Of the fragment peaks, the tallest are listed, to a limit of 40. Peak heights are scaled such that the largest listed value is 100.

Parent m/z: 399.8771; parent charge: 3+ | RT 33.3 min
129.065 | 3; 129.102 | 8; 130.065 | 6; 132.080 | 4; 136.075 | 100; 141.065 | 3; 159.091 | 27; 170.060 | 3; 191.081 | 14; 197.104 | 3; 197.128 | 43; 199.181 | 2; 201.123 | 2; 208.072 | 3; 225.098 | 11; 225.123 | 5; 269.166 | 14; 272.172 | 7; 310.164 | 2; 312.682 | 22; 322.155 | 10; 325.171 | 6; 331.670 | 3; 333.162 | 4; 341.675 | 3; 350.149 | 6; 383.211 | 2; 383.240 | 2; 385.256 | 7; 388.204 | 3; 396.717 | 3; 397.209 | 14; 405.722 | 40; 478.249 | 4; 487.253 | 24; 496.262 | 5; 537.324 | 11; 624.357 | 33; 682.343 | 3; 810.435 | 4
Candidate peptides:
1. (-17.03)-QLYWSHPRK | 0.99
Molecular formula: C57H80N16O13
Theoretical neutral mass: 1196.6091 Da
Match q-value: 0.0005
Organism: Homo sapiens
Order not shown by the fragments: Q1-L2, H6-K9
Labelled peaks:
ion	m/z
y4	537.324
y4^2	269.166
y5	624.357
y5^2	312.682
y6	810.435
y6^2	405.722
y7^2	487.253
y7^3	325.171
b2	225.123
y1-H2O	129.102
y3-NH3	383.240
y6-H2O^2	396.717
y6-NH3^2	397.209
y7-H2O^2	478.249
a2	197.128
SH-CO internal	197.104
SH internal	225.098
YW-CO internal	322.155
YW internal	350.149
imm. Y	136.075
imm. W	159.091

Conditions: This one is from Homo sapiens. Conditions of this sample: strain: LP-1; material: cell line MHC class I immunopeptides; extract: 35% acetonitrile C18 elution. No digest: the peptides were measured without adding a protease. Instrument: Q Exactive, HCD.